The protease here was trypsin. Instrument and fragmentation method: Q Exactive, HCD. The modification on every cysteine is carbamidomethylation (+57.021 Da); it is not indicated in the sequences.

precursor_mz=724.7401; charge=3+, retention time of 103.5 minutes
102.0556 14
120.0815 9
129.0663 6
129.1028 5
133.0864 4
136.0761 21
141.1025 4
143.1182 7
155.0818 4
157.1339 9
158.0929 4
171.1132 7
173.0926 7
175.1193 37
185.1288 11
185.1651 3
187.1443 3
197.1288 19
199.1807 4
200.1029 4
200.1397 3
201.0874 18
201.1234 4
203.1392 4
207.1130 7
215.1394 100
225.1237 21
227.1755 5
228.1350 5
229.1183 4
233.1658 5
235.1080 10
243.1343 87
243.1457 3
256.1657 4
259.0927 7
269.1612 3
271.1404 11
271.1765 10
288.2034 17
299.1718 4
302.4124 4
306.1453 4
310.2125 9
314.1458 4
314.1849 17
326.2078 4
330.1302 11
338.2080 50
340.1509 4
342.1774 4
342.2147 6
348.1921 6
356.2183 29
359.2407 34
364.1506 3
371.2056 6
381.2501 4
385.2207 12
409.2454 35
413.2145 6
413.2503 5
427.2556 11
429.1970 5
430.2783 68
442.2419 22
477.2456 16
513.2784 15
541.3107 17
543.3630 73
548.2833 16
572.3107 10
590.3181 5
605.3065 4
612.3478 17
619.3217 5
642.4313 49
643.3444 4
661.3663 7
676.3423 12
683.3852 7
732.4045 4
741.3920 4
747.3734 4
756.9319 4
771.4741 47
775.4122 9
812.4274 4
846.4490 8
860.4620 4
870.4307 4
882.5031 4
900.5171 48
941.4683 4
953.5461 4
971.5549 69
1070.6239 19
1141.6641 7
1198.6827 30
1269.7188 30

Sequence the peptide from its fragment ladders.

Precursor neutral mass is 2171.198 Da (m/z 724.7401, charge state 3+).

The y ions, taken from the C-terminus, build up from water plus a proton (19.018):
y1 175.1193: +156.1015 = R
y2 288.2034: +113.0841 = L/I
y3 359.2407: +71.0373 = A
y4 430.2783: +71.0376 = A
y5 543.3630: +113.0847 = L/I
y6 642.4313: +99.0683 = V
y7 771.4741: +129.0428 = E
y8 900.5171: +129.0430 = E
y9 971.5549: +71.0378 = A
y10 1070.6239: +99.0690 = V
y11 1141.6641: +71.0402 = A
y12 1198.6827: +57.0186 = G
y13 1269.7188: +71.0361 = A
Beyond the last y ion, up to the whole peptide (MH+): 902.49 = a stretch that the mass alone does not identify

From a start of one proton (1.007), the b ions read from the N-terminal end:
b2 243.1343: +242.1270 = tentatively E + L/I, or K + N, order unknown
b3 356.2183: +113.0840 = L/I
b4 427.2556: +71.0373 = A
b5 590.3181: +163.0625 = Y

b 590.3181 plus y 1269.7188 differs from the neutral mass plus two protons by 313.18 = a stretch that the mass alone does not identify

These steps get as far as [gap 242.1270]LAY[gap 313.18]AGAVAEEVLAALR, leaving the gaps open. Read L as L or I.

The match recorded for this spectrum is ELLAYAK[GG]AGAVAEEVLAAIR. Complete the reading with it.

242.1270 Da is EL, whose residues add up to 242.127.
313.18 Da is AK[GG], whose residues add up to 313.175.
Whole peptide: calculated 2171.195 Da, measured 2171.198.

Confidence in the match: confident
What each peak is:
m/z 102.06: a1
m/z 129.07: internal AG
m/z 136.08: immonium Y
m/z 143.12: internal AV-CO
m/z 157.13: internal LA-CO
m/z 158.09: y1-NH3
m/z 171.11: internal AV
m/z 173.09: internal AE-CO
m/z 175.12: y1
m/z 185.13: internal LA
m/z 199.18: internal LL-CO
m/z 200.10: internal AGA
m/z 201.09: internal AE
m/z 201.12: internal EV-CO
m/z 207.11: internal AY-CO
m/z 215.14: a2
m/z 225.12: b2-H2O
m/z 227.18: internal LL
m/z 228.14: internal GAV
m/z 229.12: internal EV
m/z 235.11: internal AY
m/z 243.13: b2
m/z 256.17: internal LAA
m/z 259.09: internal EE
m/z 271.18: y2-NH3
m/z 288.20: y2
m/z 299.17: internal AGAV
m/z 306.15: internal AYA
m/z 314.18: internal AK[GG]
m/z 330.13: internal AEE
m/z 338.21: b3-H2O
m/z 342.21: y3-NH3
m/z 348.19: internal LAY
m/z 356.22: b3
m/z 359.24: y3
m/z 371.21: internal K[GG]AG
m/z 385.22: internal AK[GG]A
m/z 409.25: b4-H2O
m/z 413.25: y4-NH3
m/z 427.26: b4
m/z 429.20: internal VAEE
m/z 430.28: y4
m/z 442.24: internal AK[GG]AG
m/z 477.25: internal YAK[GG]
m/z 543.36: y5
m/z 548.28: internal AYAK[GG]
m/z 572.31: b5-H2O
m/z 590.32: b5
m/z 642.43: y6
m/z 643.34: b6-H2O
m/z 771.47: y7
m/z 882.50: y8-H2O
m/z 900.52: y8
m/z 953.55: y9-H2O
m/z 971.55: y9
m/z 1070.62: y10
m/z 1141.66: y11
m/z 1198.68: y12
m/z 1269.72: y13